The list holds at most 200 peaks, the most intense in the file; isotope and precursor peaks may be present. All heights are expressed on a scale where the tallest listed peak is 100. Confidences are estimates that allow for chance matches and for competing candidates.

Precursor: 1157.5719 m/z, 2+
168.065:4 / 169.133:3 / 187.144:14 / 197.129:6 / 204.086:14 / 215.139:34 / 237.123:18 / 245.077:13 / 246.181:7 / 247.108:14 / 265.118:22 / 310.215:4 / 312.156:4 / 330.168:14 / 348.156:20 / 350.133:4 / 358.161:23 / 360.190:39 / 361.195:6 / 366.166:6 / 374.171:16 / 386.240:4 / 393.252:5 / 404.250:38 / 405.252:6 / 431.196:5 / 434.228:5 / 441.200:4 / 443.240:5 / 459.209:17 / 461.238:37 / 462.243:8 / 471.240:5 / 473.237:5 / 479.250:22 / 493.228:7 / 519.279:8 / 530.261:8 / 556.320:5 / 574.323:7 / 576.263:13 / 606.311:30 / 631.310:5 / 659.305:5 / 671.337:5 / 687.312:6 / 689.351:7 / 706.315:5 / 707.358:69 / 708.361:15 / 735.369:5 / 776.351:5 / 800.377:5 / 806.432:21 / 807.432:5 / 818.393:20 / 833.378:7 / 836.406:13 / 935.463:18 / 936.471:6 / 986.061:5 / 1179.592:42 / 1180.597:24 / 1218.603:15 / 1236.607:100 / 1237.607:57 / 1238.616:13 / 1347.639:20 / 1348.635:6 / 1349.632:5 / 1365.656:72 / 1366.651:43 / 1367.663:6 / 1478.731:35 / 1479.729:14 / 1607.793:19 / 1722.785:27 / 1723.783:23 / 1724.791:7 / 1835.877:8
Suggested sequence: LTYTLDEIEGPFEVTSDGTVK, very high
Modified residues: none
Error: +1.2 ppm
Bonds covered: 15 of 20
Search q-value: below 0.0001
Protein: 33 kDa subunit of oxygen evolving system of photosystem II (LOC100798485, C6TC92)
Location: 163-183
Species: Glycine max
Interpreted peaks:
y2+ 246.18
y4+ 404.25
y5+ 519.28
y6+ 606.31
y8+ 806.43
y9+ 935.46
y11+ 1179.59
y12+ 1236.61
y13+ 1365.66
y14+ 1478.73
y16+ 1722.79
y17+ 1835.88
b2+ 215.14
b4+ 479.25
b6+ 707.36
b7+ 836.41
b14+ 1607.79
y4-H2O+ 386.24
y12-H2O+ 1218.60
y13-H2O+ 1347.64
b2-H2O+ 197.13
b3-H2O+ 360.19
b4-H2O+ 461.24
b5-H2O+ 574.32
b6-H2O+ 689.35
b7-H2O+ 818.39
a2+ 187.14
internal TY-CO 237.12
internal DE 245.08
internal TY-H2O 247.11
internal TY 265.12
internal TLD-H2O 312.16
internal TLD 330.17
internal TYT-H2O 348.16
internal LDE 358.16
internal TYT 366.17
internal PFE 374.17
internal TLDE 459.21
internal PFEV 473.24
internal YTLD 493.23
b3-H2O+ isotope 361.20
y4+ isotope 405.25
b4-H2O+ isotope 462.24
b6+ isotope 708.36
y8+ isotope 807.43
y9+ isotope 936.47
y11+ isotope 1180.60
y12+ isotope 1237.61
y12+ 2nd isotope 1238.62
y13-H2O+ isotope 1348.64
y13-H2O+ 2nd isotope 1349.63
y13+ isotope 1366.65
y13+ 2nd isotope 1367.66
y14+ isotope 1479.73
y16+ isotope 1723.78
y16+ 2nd isotope 1724.79

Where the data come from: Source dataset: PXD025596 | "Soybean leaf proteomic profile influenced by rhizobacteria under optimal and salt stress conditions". The origin of the sample is Glycine max. Recorded for this sample: material: leaf; setting: growth chamber, vermiculite; time: 28 days after planting. Proteins were cut into peptides with trypsin. MS instrument: Q Exactive HF.